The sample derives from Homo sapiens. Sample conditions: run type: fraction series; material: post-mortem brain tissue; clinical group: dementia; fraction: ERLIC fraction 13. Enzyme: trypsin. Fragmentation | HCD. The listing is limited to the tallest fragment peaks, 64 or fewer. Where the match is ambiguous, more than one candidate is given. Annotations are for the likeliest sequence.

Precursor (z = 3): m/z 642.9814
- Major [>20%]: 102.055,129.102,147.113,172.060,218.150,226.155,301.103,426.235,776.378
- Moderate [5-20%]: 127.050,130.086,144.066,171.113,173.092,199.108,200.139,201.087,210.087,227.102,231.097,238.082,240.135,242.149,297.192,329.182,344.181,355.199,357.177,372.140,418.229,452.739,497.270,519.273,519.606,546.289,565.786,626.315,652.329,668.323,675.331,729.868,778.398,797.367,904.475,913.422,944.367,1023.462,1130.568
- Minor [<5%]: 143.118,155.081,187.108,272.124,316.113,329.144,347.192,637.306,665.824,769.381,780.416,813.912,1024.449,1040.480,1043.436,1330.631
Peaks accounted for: 102.06 imm. E, 129.10 y1-18, 130.09 y1-17, 144.07 a1, 147.11 y1, 172.06 b1, 173.09 internal EA-28, 199.11 internal EP-28, 200.14 y2-18, 201.09 internal EA, 218.15 y2, 226.16 internal PK, 227.10 internal EP, 231.10 internal TE, 272.12 internal AAE, 297.19 internal APK, 301.10 b2, 329.14 internal EGAA, 329.18 y3-18, 347.19 y3, 355.20 internal PEK, 372.14 b3, 418.23 y4, 426.24 internal EAPK, 452.74 y9^2, 519.27 y15^3, 519.61 y15^3 iso1, 546.29 y6, 565.79 y11^2, 637.31 prec-17^3, 652.33 internal PKAEPE, 665.82 y13^2, 668.32 b6, 675.33 y7, 729.87 y14^2, 776.38 y8, 778.40 y15^2, 797.37 b7, 813.91 y16^2, 904.48 y9, 1023.46 b9, 1130.57 y11
Candidate sequences:
1. (+42.01)-EEAPKAEPEKTEGAAEAK, 99%
PTMs: acetylation on the N-terminus; Elemental formula: C81H131N21O33; Matched intensity: 85%; From protein: Brain acid soluble protein 1 (BASP1, P80723); Location: 80-97; Species: Homo sapiens